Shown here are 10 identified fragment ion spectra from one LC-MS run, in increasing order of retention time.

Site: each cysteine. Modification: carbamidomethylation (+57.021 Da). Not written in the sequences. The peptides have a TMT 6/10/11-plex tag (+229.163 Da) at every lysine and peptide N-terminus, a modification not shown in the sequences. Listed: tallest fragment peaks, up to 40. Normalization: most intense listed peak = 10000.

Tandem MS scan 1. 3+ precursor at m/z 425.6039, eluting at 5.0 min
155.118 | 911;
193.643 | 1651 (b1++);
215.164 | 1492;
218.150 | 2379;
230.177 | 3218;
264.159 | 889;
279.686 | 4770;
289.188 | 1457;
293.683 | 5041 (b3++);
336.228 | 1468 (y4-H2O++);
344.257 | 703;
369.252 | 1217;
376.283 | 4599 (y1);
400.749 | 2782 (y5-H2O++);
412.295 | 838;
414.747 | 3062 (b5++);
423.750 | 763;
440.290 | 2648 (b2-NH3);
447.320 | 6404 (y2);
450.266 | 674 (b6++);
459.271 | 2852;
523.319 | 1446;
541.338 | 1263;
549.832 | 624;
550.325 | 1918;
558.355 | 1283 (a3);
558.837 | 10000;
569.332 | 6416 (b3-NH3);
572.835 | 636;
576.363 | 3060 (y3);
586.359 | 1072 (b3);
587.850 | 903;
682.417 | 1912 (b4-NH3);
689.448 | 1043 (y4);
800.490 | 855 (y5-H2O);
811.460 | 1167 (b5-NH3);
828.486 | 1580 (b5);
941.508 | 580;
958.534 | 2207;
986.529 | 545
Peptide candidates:
#1 RAELEAK - almost certain
Bonds covered: 5 of 6

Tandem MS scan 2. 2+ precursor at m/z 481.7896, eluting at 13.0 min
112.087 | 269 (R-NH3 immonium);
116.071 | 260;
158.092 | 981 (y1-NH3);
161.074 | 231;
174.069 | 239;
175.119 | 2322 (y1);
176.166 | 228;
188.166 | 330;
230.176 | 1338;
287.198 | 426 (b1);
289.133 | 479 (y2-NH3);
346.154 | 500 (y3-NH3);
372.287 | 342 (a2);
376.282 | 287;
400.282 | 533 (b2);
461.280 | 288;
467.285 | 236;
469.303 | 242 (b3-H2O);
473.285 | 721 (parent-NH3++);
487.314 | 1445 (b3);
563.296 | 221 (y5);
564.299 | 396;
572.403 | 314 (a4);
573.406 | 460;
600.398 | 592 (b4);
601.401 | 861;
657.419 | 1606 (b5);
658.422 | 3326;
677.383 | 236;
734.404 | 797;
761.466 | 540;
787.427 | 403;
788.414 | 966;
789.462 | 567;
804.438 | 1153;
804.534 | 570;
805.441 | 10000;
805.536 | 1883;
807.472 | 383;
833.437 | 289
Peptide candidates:
#1 GLSLGMR - highly likely
Bonds covered: 6 of 6

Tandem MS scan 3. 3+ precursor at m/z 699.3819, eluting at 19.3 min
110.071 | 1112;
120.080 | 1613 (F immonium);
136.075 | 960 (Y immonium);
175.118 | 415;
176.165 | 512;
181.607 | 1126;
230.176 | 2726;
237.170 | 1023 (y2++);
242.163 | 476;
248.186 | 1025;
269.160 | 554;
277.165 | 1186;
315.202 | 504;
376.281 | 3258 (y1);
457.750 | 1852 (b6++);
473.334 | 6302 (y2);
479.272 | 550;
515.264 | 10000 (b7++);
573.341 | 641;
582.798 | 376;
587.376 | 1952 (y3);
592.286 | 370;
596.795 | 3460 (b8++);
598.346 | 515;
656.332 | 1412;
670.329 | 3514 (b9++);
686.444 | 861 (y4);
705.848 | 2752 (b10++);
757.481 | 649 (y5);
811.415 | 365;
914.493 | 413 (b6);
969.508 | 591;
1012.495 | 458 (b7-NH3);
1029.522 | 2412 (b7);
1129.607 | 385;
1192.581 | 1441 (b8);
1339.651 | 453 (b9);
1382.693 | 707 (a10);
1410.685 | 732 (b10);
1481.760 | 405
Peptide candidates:
#1 RLENGDDYFAVNPK - almost certain
Bonds covered: 8 of 13

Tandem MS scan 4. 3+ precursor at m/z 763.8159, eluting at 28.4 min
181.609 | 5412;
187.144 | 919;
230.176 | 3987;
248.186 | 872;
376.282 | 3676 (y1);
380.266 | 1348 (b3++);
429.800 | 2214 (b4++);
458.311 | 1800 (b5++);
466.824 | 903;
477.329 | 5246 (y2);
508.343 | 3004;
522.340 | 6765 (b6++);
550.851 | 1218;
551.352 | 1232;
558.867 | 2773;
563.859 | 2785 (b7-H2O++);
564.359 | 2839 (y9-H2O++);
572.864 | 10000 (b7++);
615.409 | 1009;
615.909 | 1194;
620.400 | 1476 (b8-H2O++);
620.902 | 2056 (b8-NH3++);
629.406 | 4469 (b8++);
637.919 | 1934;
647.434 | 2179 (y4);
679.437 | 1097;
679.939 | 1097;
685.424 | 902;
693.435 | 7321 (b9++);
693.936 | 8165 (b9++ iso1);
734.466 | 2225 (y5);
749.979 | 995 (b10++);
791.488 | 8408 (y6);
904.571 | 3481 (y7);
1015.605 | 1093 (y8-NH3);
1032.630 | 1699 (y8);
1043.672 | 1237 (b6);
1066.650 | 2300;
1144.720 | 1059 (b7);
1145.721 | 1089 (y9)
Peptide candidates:
#1 KTAVGQTIQIGSGITK - almost certain
Bonds covered: 12 of 15

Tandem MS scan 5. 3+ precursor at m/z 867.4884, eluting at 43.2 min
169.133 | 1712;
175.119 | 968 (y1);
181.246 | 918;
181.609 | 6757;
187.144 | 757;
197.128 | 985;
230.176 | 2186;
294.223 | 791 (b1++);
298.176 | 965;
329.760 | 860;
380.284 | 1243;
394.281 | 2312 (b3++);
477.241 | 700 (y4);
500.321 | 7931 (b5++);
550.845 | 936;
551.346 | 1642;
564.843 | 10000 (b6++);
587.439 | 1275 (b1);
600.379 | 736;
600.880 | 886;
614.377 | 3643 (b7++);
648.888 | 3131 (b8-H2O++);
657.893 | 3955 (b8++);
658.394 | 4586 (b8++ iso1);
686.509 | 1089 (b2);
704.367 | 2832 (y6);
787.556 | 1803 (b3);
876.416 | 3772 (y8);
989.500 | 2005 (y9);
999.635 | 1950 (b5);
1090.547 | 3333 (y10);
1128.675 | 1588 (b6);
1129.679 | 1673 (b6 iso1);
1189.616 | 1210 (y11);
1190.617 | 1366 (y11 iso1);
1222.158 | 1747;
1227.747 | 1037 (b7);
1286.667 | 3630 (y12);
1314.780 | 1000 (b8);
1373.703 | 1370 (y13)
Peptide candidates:
#1 KVTPDEVSPVTLGDNLTSNR - almost certain
Bonds covered: 14 of 19

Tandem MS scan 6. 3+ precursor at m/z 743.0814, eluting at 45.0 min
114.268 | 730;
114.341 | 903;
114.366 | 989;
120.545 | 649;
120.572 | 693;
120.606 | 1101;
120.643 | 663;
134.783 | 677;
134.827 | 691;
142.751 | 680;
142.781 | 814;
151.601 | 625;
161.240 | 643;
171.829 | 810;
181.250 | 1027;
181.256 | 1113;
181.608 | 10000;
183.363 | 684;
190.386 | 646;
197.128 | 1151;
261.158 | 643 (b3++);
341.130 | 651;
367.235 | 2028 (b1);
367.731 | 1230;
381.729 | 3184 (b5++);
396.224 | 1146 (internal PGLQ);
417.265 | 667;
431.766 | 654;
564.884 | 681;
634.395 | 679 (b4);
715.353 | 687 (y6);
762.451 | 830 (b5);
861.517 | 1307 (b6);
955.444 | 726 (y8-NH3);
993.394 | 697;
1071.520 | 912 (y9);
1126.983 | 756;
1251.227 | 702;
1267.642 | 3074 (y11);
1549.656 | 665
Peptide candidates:
#1 HPGLQVVPVVEQPEAGWR - highly likely
Bonds covered: 8 of 17

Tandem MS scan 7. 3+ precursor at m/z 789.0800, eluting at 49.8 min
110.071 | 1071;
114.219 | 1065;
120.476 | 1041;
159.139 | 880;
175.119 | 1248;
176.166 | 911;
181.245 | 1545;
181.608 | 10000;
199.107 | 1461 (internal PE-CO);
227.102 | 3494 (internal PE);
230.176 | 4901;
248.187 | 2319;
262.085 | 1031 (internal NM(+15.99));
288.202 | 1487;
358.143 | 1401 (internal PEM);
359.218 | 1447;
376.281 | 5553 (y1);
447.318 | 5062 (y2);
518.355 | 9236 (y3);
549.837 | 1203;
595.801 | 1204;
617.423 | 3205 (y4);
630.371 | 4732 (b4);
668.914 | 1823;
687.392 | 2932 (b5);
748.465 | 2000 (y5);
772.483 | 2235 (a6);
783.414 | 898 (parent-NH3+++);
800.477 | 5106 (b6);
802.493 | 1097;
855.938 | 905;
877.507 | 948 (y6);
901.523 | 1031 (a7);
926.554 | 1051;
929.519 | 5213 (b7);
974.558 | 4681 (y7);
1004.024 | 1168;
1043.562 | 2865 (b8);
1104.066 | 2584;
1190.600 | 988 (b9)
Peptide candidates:
#1 ATIDGLENM(+15.99)NSPEMVAAK - almost certain
Bonds covered: 13 of 17

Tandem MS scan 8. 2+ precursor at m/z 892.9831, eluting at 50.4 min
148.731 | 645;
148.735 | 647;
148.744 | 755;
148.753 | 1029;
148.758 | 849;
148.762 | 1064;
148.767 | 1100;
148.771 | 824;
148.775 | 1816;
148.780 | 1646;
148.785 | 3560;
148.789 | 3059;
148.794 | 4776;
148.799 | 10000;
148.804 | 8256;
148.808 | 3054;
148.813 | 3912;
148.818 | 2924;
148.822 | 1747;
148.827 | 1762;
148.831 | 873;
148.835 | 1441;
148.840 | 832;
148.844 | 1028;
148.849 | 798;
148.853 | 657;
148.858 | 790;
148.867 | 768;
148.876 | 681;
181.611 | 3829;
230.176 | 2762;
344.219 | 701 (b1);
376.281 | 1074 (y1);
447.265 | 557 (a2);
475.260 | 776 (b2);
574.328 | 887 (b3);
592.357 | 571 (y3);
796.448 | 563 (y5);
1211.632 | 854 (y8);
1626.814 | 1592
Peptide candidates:
#1 NMVTQWGFSEK - highly likely
Bonds covered: 6 of 10

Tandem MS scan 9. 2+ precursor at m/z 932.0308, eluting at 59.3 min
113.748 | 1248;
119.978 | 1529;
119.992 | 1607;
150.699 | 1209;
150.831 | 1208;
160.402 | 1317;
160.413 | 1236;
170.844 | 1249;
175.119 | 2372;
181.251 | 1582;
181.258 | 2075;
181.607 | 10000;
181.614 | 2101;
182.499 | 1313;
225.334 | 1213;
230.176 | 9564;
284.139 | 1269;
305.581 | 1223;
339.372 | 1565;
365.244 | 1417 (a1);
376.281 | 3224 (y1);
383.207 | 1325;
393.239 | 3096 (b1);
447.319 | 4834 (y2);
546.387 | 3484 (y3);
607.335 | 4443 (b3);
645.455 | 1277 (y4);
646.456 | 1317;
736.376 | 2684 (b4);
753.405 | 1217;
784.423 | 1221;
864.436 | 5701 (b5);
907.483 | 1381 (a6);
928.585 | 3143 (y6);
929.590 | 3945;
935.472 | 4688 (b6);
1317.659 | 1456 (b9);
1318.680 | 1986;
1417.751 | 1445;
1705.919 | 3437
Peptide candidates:
#1 YVDEQAPWVVAK - almost certain
Bonds covered: 9 of 11

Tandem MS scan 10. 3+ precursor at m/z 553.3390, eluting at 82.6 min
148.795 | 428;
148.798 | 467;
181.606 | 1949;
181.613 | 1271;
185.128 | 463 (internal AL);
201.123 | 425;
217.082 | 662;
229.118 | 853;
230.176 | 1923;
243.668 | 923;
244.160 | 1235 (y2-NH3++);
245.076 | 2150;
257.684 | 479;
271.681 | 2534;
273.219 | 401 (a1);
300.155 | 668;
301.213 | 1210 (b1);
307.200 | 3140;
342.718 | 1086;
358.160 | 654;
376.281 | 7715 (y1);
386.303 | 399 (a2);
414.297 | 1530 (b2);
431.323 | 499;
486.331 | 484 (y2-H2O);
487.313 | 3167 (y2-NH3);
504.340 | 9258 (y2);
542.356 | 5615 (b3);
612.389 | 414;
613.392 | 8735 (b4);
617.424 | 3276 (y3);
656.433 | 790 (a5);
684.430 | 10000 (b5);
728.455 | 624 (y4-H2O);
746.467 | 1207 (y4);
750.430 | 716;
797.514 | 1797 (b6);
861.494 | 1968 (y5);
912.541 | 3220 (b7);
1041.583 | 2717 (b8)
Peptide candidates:
#1 AIQAALDELQK - almost certain
Bonds covered: 10 of 10

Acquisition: The sample derives from Escherichia coli. The sample: strain: DH5-alpha; material: cell lysate digest; medium: LB broth. The peptides come from proteins digested with trypsin. The fragmentation method was HCD, and the measurements were made on Orbitrap Fusion.